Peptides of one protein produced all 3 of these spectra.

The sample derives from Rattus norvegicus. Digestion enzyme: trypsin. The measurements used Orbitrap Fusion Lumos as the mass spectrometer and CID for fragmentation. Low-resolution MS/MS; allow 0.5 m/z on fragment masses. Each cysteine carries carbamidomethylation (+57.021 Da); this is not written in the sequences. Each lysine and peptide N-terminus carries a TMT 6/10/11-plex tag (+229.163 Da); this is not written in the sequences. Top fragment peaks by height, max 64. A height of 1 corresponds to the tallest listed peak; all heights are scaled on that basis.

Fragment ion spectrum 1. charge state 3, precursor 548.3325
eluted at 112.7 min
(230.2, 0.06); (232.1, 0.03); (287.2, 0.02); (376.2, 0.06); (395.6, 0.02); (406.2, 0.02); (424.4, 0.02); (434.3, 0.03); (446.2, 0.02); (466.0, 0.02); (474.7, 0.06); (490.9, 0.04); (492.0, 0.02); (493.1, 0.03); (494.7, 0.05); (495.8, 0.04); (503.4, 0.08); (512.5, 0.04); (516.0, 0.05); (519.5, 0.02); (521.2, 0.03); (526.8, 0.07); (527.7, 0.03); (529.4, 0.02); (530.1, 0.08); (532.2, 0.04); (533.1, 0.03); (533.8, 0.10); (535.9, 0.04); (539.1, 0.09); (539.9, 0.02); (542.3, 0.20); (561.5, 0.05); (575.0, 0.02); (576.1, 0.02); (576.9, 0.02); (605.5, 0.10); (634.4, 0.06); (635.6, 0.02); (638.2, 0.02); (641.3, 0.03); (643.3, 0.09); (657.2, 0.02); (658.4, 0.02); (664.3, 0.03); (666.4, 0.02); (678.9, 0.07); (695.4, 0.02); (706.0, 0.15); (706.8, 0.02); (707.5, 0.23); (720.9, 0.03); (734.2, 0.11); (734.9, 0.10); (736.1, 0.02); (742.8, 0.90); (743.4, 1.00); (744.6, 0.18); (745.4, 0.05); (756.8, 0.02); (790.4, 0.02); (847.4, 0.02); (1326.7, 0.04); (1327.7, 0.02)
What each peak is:
m/z 376.2: y1 +K
m/z 503.4: y6++
m/z 576.9: y7++ +F
m/z 605.5: y8++ +G
m/z 678.9: y9++ +F
m/z 287.2: b1 +G
m/z 434.3: b2 +F
m/z 638.2: b4 +GF
m/z 695.4: b5 +G
m/z 634.4: b9++
m/z 542.3: parent-H2O+++
Peptide candidates: {"GFGFGGTGKK": "99%"}

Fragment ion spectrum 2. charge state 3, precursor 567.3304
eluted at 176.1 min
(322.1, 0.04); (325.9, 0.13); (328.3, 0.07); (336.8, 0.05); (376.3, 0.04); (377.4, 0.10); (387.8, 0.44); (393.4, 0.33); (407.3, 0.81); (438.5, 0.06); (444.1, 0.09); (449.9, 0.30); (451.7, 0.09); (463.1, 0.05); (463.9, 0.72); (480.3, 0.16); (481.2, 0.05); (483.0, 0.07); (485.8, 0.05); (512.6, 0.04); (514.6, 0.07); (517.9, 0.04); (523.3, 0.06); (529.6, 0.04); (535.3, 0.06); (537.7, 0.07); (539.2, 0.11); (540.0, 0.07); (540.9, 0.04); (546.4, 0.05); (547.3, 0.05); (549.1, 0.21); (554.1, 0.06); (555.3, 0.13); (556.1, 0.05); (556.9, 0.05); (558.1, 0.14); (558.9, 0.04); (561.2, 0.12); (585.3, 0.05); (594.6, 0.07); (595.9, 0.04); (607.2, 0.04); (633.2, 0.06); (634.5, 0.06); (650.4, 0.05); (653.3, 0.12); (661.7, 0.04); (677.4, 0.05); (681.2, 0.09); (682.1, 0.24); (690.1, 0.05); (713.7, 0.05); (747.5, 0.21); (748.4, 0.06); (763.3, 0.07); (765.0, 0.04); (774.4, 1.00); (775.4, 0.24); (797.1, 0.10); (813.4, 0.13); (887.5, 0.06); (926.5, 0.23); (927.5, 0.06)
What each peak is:
m/z 322.1: y2 +FR
m/z 677.4: y5 +NQL
m/z 774.4: y6 +P
m/z 387.8: y6++
m/z 887.5: y7 +L
m/z 444.1: y7++
m/z 480.3: b2 +LH
m/z 650.4: b4 +LG
m/z 325.9: b4++
m/z 813.4: b5 +Y
m/z 407.3: b5++
m/z 926.5: b6 +L
m/z 463.9: b6++
m/z 481.2: b2 isotope
m/z 775.4: y6 isotope
m/z 927.5: b6 isotope
Peptide candidates: {"LHLGYLPNQLFR": "99%"}

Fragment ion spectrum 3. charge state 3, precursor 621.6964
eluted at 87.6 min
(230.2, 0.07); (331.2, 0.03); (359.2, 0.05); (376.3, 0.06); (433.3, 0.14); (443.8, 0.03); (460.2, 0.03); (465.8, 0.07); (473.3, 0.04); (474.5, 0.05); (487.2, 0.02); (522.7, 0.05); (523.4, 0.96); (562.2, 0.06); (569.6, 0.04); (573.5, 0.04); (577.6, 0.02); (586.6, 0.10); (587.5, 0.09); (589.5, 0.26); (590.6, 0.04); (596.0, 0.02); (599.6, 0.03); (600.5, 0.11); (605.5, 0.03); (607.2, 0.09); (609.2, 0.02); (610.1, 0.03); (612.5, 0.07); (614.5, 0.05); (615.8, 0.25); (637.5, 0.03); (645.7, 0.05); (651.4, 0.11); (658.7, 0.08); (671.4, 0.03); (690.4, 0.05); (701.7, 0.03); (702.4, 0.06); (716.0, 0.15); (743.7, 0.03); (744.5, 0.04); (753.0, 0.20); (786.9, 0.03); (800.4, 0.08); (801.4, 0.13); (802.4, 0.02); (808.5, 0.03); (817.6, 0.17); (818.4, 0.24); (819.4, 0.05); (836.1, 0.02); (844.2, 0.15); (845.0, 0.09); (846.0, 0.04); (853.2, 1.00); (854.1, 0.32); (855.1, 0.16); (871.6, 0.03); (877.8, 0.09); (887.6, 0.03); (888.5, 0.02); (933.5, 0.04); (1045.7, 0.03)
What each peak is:
m/z 376.3: y1 +K
m/z 433.3: y2 +G
m/z 562.2: y3 +E
m/z 690.4: y4 +Q
m/z 818.4: y5 +Q
m/z 933.5: y6 +D
m/z 702.4: y8++ +LK
m/z 753.0: y9++ +T
m/z 359.2: b1 +E
m/z 460.2: b2 +T
m/z 573.5: b3 +L
m/z 1045.7: b5 +KD
m/z 523.4: b5++
m/z 651.4: b7++ +QQ
m/z 716.0: b8++ +E
m/z 801.4: y5-NH3
m/z 331.2: a1
m/z 615.8: parent-H2O+++
m/z 802.4: y5-NH3 isotope
m/z 819.4: y5 isotope
Peptide candidates: {"ETLKDQQEGK": "99%"}

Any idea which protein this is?
ATP-dependent RNA helicase DDX1 (Ddx1, Q641Y8).

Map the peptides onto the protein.
ETLKDQQEGK (66-75), GFGFGGTGKK (164-173), LHLGYLPNQLFR (727-738).

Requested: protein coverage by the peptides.
Residues covered: 32; residues in the protein: 740; coverage: 4%.